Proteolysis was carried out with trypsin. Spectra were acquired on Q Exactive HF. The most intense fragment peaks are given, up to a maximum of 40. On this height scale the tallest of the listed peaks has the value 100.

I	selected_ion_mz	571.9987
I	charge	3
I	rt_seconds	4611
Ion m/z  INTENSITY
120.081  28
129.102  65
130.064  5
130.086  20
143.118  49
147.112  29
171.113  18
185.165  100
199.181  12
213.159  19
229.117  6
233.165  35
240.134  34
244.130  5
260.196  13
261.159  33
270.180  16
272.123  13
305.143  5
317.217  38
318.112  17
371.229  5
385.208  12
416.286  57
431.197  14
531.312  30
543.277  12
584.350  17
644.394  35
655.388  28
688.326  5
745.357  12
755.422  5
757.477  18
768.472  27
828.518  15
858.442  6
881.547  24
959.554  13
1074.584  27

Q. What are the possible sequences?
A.
1. IVGIEKDMAIIDVGLK, 0.99

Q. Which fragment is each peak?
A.
y1-H2O 129.102
y1-NH3 130.086
int(GI-CO) 143.118
y1 147.112
int(GI) 171.113
a2 185.165
b2 213.159
int(ID) 229.117
int(KD) 244.130
y2 260.196
b3 270.180
int(DVG) 272.123
y3 317.217
int(DMA) 318.112
int(IEK) 371.229
int(IDVG) 385.208
y4 416.286
int(DMAI) 431.197
y5 531.312
y6 644.394
b7 755.422
y7 757.477
y8 828.518
y9 959.554
y10 1074.584

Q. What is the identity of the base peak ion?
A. Ion: a2. m/z: 185.165. Corresponds to the first 2 residues (IV), charge 1+, minus CO.

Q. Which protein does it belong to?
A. 30S ribosomal protein S1 (SAMN04488557_0384, A0A1I7MV01, Hyphomicrobium facile), residues 40 to 55; number of other genes with the same peptide: 1.

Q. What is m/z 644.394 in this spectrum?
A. The ion y6 accounts for m/z 644.394: the last 6 residues (IDVGLK), charge 1+.

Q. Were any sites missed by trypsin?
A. Cleavage did not occur after K6; the total is 1.